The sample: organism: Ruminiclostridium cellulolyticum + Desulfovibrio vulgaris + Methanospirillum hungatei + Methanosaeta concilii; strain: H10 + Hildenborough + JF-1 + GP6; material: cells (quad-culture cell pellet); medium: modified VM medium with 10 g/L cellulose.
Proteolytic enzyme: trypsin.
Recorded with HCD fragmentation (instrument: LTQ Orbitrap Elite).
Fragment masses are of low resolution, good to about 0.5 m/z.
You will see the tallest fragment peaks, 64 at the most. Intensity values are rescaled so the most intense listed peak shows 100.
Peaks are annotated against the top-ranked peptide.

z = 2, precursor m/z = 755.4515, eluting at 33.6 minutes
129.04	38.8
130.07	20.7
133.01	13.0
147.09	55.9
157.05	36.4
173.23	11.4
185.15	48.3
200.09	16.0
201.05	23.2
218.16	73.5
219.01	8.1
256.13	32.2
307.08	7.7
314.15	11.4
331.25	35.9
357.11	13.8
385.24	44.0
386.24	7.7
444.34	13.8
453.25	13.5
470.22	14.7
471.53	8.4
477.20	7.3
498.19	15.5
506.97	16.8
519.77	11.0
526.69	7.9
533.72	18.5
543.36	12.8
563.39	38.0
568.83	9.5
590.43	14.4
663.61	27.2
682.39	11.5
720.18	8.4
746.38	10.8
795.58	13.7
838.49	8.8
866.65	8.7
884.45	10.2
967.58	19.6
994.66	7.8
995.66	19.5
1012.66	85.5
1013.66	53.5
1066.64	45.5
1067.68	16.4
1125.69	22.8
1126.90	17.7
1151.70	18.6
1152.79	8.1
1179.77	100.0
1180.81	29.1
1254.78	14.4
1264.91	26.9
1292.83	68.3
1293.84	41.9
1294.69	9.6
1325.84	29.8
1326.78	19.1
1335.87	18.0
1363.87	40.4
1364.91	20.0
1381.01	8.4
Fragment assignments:
y1: 147.09
y2: 218.16
y3: 331.25
y4: 444.34
y5: 543.36
y9: 1012.66
y9++: 506.97
y10: 1125.69
y10++: 563.39
y11: 1254.78
y12: 1325.84
y12++: 663.61
y13++: 720.18
b2: 185.15
b3: 256.13
b4: 385.24
b7: 682.39
b8: 838.49
b9: 967.58
b10: 1066.64
b11: 1179.77
b11++: 590.43
b12: 1292.83
b13: 1363.87
y2-H2O: 200.09
y9-H2O: 994.66
y9-NH3: 995.66
a2: 157.05
a11: 1151.70
a13: 1335.87
p-H2O++: 746.38
b4 isotope: 386.24
y9 isotope: 1013.66
b10 isotope: 1067.68
b11 isotope: 1180.81
b12 isotope: 1293.84
y12 isotope: 1326.78
b13 isotope: 1364.91
Possible identities:
* ALAELPSREVLIAK	99%
Modifications: none; Molecular formula: C68H120N18O20; Monoisotopic mass: 1508.8926 Da; Intensity explained: 77%; Bond coverage: 12 of 13; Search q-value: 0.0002; Source protein: Large ribosomal subunit protein uL10 (rplJ, B8I5N0); Taxon: Ruminiclostridium cellulolyticum; Observed mass: 1508.888 Da